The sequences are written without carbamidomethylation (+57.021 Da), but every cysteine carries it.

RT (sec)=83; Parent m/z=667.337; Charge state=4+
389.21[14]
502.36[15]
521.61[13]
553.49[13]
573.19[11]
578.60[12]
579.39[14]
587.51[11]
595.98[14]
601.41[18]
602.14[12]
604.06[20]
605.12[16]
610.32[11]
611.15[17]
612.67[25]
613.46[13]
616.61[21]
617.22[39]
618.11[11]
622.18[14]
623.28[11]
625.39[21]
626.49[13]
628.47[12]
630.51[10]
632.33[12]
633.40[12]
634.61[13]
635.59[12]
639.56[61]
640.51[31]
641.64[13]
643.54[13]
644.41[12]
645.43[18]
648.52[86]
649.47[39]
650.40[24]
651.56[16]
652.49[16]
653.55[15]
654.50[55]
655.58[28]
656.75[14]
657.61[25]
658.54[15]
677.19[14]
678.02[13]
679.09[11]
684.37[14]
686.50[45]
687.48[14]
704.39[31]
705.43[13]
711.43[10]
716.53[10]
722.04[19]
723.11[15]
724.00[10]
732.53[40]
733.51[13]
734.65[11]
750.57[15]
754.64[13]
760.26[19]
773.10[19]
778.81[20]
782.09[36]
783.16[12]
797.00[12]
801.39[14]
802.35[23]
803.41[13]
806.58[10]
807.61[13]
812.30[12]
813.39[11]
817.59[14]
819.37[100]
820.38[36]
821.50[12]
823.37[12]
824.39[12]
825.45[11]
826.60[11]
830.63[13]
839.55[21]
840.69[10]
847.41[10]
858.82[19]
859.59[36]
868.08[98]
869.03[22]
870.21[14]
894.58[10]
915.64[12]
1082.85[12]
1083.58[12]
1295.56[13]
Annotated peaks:
| m/z | ion |
|---|---|
| 617.22 | y5 |
| 704.39 | y6 |
| 819.37 | y7 |
| 686.50 | y13(2+) |
| 722.04 | y14(2+) |
| 573.19 | b6 |
| 894.58 | b9 |
| 1295.56 | b13 |
| 648.52 | b13(2+) |
| 732.53 | b15(2+) |
| 782.09 | b16(2+) |
| 839.55 | b17(2+) |
| 868.08 | b18(2+) |
| 639.56 | b13-18(2+) |
| 389.21 | y3 or b4 |
| 502.36 | y4 or b5 |
| 618.11 | y5 isotope |
| 705.43 | y6 isotope |
| 820.38 | y7 isotope |
Likeliest peptide: LGFAIAHALDNTAPAVDGIDSDLQNK
Conf.: high
Formula: C116H184N32O40
Calculated monoisotopic mass: 2665.3348 Da
Matched intensity: 36%
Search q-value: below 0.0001

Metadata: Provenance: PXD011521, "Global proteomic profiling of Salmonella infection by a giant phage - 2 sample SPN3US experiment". The sample was digested using trypsin. The experiment used LTQ Orbitrap Velos as its mass spectrometer. Fragments were measured at unit resolution, so match them within 0.5 m/z.